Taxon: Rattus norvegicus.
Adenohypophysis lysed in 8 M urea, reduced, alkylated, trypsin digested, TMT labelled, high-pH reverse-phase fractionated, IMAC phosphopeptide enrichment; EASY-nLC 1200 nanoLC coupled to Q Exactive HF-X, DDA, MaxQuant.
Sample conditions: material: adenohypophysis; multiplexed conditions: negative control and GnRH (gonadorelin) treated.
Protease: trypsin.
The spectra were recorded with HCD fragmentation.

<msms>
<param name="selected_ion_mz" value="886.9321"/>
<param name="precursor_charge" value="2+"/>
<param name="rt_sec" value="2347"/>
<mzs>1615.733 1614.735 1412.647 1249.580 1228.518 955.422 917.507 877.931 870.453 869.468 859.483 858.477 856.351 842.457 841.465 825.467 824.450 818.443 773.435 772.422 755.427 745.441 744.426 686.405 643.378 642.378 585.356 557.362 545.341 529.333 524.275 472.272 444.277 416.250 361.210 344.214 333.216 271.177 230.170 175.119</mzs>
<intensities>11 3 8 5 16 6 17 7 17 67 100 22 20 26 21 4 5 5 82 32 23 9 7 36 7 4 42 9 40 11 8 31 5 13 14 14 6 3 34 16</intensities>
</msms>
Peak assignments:
175.119: y1
230.170: intact tag
271.177: y2-NH3
333.216: a1
361.210: b1
524.275: b2
545.341: y5
818.443: y8
856.351: b5
877.931: parent-H2O(2+)
917.507: y9
955.422: b6
1228.518: b9
1249.580: y12
1412.647: y13
Suggested sequence: [+229.1629]-MYGC[+57.0215]DVGTDGSLLR (90%)
Modifications: a TMT 6/10/11-plex tag on the N-terminus and carbamidomethylation on C4
Formula: C71[13C]4H122N19[15N]O25S2
Precursor error: +3.4 ppm
Explained intensity: 25%
Backbone bonds with an ion: 6 of 13
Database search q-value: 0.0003
Stretches of unproven order: G3-D5, G7-D9, G10-L13